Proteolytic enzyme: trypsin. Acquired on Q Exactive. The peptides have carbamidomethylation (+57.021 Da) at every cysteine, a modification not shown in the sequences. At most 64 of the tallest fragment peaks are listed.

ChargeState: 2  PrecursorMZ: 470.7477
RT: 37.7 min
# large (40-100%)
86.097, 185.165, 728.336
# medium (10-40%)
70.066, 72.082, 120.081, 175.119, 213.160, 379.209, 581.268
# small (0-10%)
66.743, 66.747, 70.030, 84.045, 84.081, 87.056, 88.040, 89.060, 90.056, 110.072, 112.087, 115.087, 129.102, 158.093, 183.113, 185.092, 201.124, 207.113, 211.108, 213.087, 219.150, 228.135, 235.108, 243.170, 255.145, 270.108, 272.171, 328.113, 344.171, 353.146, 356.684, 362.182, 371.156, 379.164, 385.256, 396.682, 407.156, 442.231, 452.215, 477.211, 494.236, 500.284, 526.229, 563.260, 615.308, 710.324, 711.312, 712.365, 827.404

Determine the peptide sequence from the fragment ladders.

Precursor (2+) at m/z 470.7477: neutral mass 939.481 Da.

Beginning at water plus a proton (19.018), read the y ions from the C-terminus:
y1 175.119: +156.101 = R
y3 379.209: +204.090 = possibly F + G
y4 494.236: +115.027 = D
y5 581.268: +87.032 = S
y6 728.336: +147.068 = F
y7 827.404: +99.068 = V
MH+ exceeds the last y ion by 113.08, corresponding to L/I

These singly charged ions give only part of the sequence: LVFSD<204.090>R. L stands for leucine or isoleucine, which have the same mass.

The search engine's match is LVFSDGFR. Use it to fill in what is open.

GF weighs 204.090, for the gap of 204.090.
Calculated mass 939.481 Da; observed 939.481 Da.

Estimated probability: 99%
Labelled peaks: 86.097 is imm(L/I), 185.165 is a2, 728.336 is y6, 72.082 is imm(V), 379.209 is y3, 120.081 is imm(F), 213.160 is b2, 581.268 is y5, 175.119 is y1, 827.404 is y7, 494.236 is y4, 158.093 is y1-NH3, 207.113 is int FS-CO, 711.312 is y6-NH3, 710.324 is y6-H2O, 235.108 is int FS, 112.087 is imm(R-NH3), 477.211 is y4-NH3, 563.260 is y5-H2O, 362.182 is y3-NH3, 88.040 is imm(D), 407.156 is int FSDG